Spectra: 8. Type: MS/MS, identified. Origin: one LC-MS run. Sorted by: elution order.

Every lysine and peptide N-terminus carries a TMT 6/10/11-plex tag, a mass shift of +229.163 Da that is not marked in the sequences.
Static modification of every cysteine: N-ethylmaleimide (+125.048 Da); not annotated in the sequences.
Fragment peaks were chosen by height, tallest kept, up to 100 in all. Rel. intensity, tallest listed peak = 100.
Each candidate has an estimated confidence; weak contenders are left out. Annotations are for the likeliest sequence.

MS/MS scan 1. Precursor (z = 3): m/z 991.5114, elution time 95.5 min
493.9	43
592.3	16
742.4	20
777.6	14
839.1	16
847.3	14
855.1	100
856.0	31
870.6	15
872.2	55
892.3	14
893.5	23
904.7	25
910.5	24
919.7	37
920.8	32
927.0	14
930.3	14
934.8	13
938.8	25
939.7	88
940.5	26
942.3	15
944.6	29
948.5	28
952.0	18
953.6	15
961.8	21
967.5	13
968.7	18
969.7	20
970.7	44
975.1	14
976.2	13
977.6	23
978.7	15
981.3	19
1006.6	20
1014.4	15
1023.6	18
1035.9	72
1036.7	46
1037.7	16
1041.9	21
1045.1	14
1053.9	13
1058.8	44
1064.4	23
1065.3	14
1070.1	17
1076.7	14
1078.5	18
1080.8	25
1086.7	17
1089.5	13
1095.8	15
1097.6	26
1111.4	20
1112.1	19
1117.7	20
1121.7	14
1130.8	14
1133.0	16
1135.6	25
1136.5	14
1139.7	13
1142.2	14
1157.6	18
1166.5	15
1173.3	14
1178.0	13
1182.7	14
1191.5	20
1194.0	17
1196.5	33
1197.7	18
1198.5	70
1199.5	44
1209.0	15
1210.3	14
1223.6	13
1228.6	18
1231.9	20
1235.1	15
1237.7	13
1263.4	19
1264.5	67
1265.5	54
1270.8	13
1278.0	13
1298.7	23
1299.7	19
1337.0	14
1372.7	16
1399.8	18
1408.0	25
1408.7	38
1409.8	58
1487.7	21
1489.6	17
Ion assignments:
493.9: y5²⁺
1198.5: y7
855.1: y11²⁺
919.7: y12²⁺
592.3: b4
1006.6: b8
1135.6: b9
1264.5: b10
1489.6: b12
1399.8: b20²⁺
1136.5: b9 M+1
1199.5: y7 M+1
1265.5: b10 M+1
Possible sequences: {"AFGSPFGLEEPQWVPDKECPR": "99%"}
Theoretical neutral mass: 2971.4944 Da | Share of listed intensity explained: 22% | Bonds covered: 8 of 20 | Taxon: Mus musculus

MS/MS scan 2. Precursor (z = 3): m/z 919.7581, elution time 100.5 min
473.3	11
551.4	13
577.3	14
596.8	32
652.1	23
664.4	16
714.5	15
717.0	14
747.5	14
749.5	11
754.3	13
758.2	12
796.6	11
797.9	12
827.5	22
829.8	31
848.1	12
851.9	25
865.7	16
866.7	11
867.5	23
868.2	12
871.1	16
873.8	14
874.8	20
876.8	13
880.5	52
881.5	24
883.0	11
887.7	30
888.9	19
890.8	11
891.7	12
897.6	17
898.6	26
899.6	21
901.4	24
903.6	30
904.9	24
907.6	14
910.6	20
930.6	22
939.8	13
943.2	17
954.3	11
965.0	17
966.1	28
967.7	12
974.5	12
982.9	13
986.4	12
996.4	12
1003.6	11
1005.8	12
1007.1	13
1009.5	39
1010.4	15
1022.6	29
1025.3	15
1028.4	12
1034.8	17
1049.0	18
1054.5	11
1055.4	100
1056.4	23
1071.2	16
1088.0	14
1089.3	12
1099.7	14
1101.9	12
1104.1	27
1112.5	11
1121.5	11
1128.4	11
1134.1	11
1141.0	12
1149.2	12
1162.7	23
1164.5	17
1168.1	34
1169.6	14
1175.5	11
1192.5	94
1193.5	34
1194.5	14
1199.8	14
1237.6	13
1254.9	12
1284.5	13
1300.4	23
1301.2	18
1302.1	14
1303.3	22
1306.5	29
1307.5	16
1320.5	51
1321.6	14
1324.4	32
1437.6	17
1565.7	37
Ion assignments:
827.5: y6
1055.4: y7
1192.5: y8
596.8: y8²⁺
1320.5: y9
874.8: y12²⁺
1164.5: y17²⁺
577.3: b3
664.4: b4
880.5: b6
1009.5: b7
1324.4: b9
1437.6: b10
1565.7: b11
851.9: b12²⁺
966.1: b13²⁺
1022.6: b14²⁺
1104.1: b15²⁺
1168.1: b16²⁺
881.5: b6 M+1
1010.4: b7 M+1
1056.4: y7 M+1
1193.5: y8 M+1
1321.6: y9 M+1
Possible sequences: {"EAFSTDECSIQHCLYQFTR": "99%"}
Theoretical neutral mass: 2756.2413 Da | Share of listed intensity explained: 40% | Bonds covered: 13 of 18 | Taxon: Mus musculus

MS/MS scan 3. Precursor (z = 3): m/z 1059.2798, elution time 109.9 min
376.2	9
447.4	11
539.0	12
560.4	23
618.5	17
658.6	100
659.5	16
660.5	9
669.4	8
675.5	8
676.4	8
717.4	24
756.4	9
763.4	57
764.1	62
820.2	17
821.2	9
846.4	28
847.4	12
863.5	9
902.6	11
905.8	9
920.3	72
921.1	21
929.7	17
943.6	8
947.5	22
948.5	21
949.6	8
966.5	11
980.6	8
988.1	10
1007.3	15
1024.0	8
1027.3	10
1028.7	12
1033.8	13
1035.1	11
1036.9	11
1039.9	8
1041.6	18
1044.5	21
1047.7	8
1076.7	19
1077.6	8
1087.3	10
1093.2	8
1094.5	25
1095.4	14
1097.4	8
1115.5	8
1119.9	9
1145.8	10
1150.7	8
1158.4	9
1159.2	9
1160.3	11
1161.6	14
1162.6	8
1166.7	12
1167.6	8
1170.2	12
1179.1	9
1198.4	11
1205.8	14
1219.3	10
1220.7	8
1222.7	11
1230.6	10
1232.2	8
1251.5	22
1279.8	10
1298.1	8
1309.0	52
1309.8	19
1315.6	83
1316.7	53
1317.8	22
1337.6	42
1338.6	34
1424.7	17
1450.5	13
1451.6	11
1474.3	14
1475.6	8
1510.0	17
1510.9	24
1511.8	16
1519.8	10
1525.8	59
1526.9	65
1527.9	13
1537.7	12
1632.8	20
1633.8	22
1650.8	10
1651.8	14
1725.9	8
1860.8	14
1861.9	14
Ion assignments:
376.2: y1
447.4: y2
560.4: y3
675.5: y4
1161.6: y6
1315.6: y8
658.6: y8²⁺
1525.8: y10
763.4: y10²⁺
820.2: y11²⁺
1725.9: y12
863.5: y12²⁺
920.3: y13²⁺
1041.6: y15²⁺
1115.5: y16²⁺
1230.6: y18²⁺
1279.8: y19²⁺
1424.7: y22²⁺
618.5: b4
717.4: b5
846.4: b6
947.5: b7
1094.5: b8
1222.7: b9
1337.6: b10
669.4: b10²⁺
1450.5: b11
1537.7: b12
1650.8: b13
1860.8: b15
1251.5: b19²⁺
1309.0: b20²⁺
1632.8: b13-H2O
847.4: b6 M+1
1095.4: b8 M+1
1162.6: y6 M+1
1316.7: y8 M+1
1338.6: b10 M+1
1451.6: b11 M+1
1526.9: y10 M+1
1861.9: b15 M+1
Possible sequences: {"VSTTVETFQDLSLPIPGKEDLAK": "99%"}
Theoretical neutral mass: 3174.7996 Da | Share of listed intensity explained: 59% | Bonds covered: 17 of 22 | Taxon: Mus musculus

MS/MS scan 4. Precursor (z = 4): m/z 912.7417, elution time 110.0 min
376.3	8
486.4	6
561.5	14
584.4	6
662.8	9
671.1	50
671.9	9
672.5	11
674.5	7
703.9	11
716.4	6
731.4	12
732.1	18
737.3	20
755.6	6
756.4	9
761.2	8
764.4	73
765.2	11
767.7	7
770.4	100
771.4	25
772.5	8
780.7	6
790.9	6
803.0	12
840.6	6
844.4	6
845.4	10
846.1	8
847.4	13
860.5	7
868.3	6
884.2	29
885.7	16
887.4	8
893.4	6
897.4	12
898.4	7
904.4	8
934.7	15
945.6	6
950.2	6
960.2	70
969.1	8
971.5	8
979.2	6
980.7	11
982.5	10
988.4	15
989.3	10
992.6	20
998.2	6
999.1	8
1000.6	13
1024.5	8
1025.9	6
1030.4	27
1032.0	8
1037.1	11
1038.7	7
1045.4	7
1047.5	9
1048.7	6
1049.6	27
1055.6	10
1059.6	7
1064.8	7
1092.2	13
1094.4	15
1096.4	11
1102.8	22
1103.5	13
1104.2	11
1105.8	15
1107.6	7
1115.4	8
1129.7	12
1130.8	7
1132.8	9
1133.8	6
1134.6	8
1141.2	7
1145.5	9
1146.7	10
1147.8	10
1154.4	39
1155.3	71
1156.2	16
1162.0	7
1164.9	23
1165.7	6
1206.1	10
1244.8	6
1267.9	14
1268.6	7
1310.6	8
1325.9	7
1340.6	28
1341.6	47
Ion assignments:
376.3: y1
561.5: y3
674.5: y4
1340.6: y9
671.1: y9²⁺
844.4: y12²⁺
1059.6: y16²⁺
971.5: b6
1154.4: b16²⁺
770.4: b16³⁺
1267.9: b18²⁺
960.2: b20³⁺
982.5: y6-NH3
Possible sequences: {"VLREEDSKDVMSLFTVPEDCPIGQK": "98%"}
Theoretical neutral mass: 3646.9195 Da | Share of listed intensity explained: 25% | Bonds covered: 9 of 24 | Taxon: Mus musculus

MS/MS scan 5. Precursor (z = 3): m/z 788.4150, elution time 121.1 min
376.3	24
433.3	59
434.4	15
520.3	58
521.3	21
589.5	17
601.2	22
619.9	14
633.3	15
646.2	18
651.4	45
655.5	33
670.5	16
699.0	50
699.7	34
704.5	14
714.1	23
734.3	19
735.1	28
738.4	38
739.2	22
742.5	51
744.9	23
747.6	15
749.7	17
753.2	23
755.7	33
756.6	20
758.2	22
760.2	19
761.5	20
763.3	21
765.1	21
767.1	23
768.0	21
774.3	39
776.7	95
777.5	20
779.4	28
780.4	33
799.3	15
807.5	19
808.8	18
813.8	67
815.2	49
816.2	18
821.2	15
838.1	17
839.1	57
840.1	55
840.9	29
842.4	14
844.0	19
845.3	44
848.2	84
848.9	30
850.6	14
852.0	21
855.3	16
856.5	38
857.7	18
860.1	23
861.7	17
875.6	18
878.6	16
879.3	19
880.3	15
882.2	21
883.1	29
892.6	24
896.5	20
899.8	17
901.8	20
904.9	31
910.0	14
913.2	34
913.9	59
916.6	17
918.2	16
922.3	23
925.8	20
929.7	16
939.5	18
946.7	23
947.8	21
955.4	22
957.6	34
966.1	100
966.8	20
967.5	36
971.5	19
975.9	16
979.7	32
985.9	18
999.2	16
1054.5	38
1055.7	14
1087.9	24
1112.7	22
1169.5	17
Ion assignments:
376.3: y1
433.3: y2
520.3: y3
651.4: y4
738.4: y5
896.5: y7
967.5: y8
655.5: y10²⁺
761.5: y12²⁺
842.4: b6
1054.5: b8
699.0: b10²⁺
813.8: b13²⁺
966.1: b16²⁺
633.3: y4-H2O
434.4: y2 M+1
521.3: y3 M+1
1055.7: b8 M+1
Possible sequences: {"LGPVDMLVNCAGTSMSGK": "99%"}
Theoretical neutral mass: 2362.2101 Da | Share of listed intensity explained: 24% | Bonds covered: 9 of 17 | Taxon: Mus musculus

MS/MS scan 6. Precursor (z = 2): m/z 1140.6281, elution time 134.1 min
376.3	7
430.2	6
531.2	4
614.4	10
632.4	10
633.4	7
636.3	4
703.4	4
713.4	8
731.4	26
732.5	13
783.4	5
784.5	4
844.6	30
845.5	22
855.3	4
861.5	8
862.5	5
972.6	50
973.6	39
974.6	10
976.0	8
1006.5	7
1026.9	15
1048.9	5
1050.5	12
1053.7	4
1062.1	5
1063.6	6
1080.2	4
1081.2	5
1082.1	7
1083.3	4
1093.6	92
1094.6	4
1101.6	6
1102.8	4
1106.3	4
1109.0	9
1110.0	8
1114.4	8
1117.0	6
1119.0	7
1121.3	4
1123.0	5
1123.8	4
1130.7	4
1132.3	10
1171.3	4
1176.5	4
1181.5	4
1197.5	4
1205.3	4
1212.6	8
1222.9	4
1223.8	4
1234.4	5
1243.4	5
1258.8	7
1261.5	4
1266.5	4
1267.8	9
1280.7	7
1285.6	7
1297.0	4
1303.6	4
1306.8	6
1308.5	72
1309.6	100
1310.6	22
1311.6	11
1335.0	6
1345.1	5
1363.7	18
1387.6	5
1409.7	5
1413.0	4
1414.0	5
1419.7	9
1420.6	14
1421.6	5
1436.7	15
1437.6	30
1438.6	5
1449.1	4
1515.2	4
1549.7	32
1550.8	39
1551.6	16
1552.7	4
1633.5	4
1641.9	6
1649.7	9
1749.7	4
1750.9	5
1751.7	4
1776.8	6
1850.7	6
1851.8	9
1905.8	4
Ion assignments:
376.3: y1
636.3: y3
783.4: y4
1308.5: y8
1436.7: y9
1549.7: y10
430.2: b2
531.2: b3
632.4: b4
731.4: b5
844.6: b6
972.6: b7
1419.7: y9-NH3
614.4: b4-H2O
713.4: b5-H2O
703.4: a5
732.5: b5 M+1
973.6: b7 M+1
Possible sequences: {"SITTVLQPCSLFMEK": "99%"}
Theoretical neutral mass: 2279.2311 Da | Share of listed intensity explained: 31% | Bonds covered: 9 of 14 | Taxon: Mus musculus

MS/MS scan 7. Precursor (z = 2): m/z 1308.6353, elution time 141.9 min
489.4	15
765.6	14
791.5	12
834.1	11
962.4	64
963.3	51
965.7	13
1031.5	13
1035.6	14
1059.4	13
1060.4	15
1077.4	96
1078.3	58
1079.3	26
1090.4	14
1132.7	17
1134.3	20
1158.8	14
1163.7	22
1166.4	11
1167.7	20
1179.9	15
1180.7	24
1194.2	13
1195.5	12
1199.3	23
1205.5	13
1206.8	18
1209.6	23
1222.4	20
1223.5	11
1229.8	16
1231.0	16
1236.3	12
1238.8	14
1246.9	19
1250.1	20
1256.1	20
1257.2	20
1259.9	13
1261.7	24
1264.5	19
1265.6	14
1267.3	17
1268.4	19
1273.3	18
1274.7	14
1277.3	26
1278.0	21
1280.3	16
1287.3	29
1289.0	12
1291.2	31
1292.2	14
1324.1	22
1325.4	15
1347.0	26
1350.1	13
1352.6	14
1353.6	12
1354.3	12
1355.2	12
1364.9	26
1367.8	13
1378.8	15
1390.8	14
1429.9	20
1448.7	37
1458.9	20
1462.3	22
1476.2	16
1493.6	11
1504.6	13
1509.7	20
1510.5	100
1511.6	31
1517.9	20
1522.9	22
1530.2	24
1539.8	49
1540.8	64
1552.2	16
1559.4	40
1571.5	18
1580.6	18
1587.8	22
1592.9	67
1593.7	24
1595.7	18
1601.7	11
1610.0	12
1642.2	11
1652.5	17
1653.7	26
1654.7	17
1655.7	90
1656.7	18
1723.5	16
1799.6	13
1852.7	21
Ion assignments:
489.4: y2
765.6: y4
965.7: y6
1264.5: y8
1539.8: y10
962.4: b5
1077.4: b6
1352.6: b8
1580.6: b9
1059.4: b6-H2O
1060.4: b6-NH3
963.3: b5 M+1
1078.3: b6 M+1
1265.6: y8 M+1
1353.6: b8 M+1
Possible sequences: {"QNCFDDFQCAAEYLIK": "90%"}
Theoretical neutral mass: 2615.2442 Da | Share of listed intensity explained: 21% | Bonds covered: 7 of 15 | Taxon: Mus musculus

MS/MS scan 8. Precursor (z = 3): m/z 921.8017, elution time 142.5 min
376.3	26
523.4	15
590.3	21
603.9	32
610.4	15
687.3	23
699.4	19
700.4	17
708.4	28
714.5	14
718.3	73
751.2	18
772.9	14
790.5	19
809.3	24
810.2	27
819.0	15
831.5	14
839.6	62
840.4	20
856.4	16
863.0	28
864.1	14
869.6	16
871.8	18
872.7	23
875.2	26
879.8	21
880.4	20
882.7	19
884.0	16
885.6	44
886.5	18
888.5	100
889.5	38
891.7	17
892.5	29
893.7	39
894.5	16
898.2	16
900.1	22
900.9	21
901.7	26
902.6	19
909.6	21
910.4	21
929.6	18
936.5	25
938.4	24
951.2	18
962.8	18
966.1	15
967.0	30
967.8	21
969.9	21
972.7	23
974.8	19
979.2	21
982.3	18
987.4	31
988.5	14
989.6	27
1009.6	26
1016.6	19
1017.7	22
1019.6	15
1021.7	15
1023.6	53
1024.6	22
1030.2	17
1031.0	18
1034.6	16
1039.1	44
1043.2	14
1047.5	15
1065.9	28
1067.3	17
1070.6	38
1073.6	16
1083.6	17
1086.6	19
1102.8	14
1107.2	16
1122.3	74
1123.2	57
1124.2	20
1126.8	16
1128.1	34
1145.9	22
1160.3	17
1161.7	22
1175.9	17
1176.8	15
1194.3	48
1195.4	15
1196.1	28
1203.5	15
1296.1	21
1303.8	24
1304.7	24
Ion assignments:
590.3: y5
718.3: y6
831.5: y7
888.5: y8
987.4: y9
1086.6: y10
989.6: y17²⁺
699.4: b5
885.6: b7
839.6: b13²⁺
967.0: b16²⁺
1023.6: b17²⁺
886.5: b7 M+1
889.5: y8 M+1
988.5: y9 M+1
Possible sequences: {"LLGDASVSFTDNCVVGIQANTER": "99%"}
Theoretical neutral mass: 2762.3748 Da | Share of listed intensity explained: 23% | Bonds covered: 9 of 22

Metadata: The sample derives from Mus musculus. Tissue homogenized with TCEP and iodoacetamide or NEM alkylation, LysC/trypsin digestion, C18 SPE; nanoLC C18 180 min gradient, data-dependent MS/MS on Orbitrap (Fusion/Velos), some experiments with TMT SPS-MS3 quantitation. Cleavage enzyme: trypsin. Acquisition: CID on LTQ Orbitrap Velos. Low-resolution MS/MS; allow 0.5 m/z on fragment masses.